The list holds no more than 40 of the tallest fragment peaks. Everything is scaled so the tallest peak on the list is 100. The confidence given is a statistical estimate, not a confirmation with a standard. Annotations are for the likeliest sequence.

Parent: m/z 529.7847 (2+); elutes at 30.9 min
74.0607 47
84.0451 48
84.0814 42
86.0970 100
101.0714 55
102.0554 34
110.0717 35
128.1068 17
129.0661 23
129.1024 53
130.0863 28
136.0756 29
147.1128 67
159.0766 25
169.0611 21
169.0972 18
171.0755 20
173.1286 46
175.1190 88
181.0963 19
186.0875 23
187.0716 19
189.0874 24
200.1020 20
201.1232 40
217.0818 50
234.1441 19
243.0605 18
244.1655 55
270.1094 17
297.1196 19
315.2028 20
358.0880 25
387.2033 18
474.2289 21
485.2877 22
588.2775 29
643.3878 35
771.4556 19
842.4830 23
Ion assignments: 175.1190 = y1 +R, 643.3878 = y5, 842.4830 = y7 +AQ, 217.0818 = b2 +TN[+0.9840], 270.1094 = b3-18, 74.0607 = a1, 189.0874 = a2, 84.0451 = imm Q-17, 86.0970 = imm L/I, 101.0714 = imm Q
Best hit: TN[+0.9840]AQIQQVR (secure, 99%)
Backbone bonds with an ion: 3 of 8; Taxon: Caenorhabditis elegans; Stretches of unproven order: T1-N2, A3-Q4, I5-V8

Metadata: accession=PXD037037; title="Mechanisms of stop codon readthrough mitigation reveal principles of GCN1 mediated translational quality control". The study covers Caenorhabditis elegans and Homo sapiens. Proteins were proteolysed with trypsin. Which instrument and fragmentation? Q Exactive HF and HCD.